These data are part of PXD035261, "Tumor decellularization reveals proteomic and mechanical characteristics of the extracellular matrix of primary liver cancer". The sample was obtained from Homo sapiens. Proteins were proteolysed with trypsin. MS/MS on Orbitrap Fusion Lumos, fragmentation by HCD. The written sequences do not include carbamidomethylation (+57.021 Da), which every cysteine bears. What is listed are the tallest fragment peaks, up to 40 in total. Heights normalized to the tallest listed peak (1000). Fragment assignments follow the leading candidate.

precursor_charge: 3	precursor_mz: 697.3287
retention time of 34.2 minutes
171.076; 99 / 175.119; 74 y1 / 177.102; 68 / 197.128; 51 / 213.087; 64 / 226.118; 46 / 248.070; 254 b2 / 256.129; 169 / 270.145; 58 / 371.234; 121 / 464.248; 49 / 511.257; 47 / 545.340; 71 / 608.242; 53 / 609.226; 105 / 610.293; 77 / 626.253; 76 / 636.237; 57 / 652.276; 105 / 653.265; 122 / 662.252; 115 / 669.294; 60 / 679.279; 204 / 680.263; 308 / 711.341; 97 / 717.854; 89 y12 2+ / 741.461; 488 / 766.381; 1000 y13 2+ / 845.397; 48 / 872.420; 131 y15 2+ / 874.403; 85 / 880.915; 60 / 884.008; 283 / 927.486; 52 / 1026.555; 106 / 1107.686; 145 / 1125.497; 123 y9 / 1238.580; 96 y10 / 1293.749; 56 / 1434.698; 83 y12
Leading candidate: SCVPDPPVISEEKGPCYR
Probability: 90%
Calculated mass: 2088.9609 Da | Matched intensity: 34% | Species: Homo sapiens | Neutral mass: 2088.964 Da | Termini: one end was not made by the enzyme | Residues whose order the peaks leave open: S1-C2, P4-D5, P7-V8, S10-Y17